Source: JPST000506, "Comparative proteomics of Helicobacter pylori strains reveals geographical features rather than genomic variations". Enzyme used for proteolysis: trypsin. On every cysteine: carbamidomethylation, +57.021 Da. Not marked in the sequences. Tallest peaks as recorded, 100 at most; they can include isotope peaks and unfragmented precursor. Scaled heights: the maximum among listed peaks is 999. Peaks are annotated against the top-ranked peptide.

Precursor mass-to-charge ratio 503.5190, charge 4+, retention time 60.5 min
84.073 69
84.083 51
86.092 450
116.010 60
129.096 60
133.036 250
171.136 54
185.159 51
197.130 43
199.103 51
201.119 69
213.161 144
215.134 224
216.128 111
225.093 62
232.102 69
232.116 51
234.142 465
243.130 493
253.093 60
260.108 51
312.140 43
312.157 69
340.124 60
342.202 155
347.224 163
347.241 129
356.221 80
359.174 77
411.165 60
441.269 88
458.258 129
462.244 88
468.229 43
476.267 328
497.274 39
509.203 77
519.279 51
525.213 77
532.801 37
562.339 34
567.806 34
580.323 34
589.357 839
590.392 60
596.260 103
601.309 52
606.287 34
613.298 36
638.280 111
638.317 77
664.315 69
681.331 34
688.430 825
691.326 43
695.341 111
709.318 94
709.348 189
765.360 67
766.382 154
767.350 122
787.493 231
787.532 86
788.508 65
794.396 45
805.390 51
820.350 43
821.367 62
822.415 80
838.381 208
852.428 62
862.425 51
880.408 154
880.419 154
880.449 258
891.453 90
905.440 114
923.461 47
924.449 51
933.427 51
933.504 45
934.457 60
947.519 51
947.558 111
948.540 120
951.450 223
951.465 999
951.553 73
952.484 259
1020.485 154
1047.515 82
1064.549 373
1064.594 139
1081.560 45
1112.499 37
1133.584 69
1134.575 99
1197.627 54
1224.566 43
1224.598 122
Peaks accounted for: 234.142 y2, 347.224 y3, 476.267 y4, 589.357 y5, 688.430 y6, 787.493 y7, 947.519 y8, 243.130 b2, 356.221 b3, 695.341 b6, 766.382 b7, 880.419 b8, 951.450 b9, 1064.549 b10, 1224.566 b11, 458.258 y4-H2O, 933.427 b9-H2O, 1047.515 b10-NH3, 880.449 b16-H2O++, 924.449 b17-NH3++, 923.461 a9, 340.124 internal SHD, 342.202 internal VIE, 359.174 internal CVV, 411.165 internal SHDA, 441.269 internal VVIE
Possible sequences:
#1 LEISHDANALCVVIEISK (confidence 99%)
Monoisotopic mass: 2010.0456 Da
Error: +0.7 ppm
Cleavages seen: 13 of 17
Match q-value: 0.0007
Species: Helicobacter pylori
Precursor neutral mass: 2010.047 Da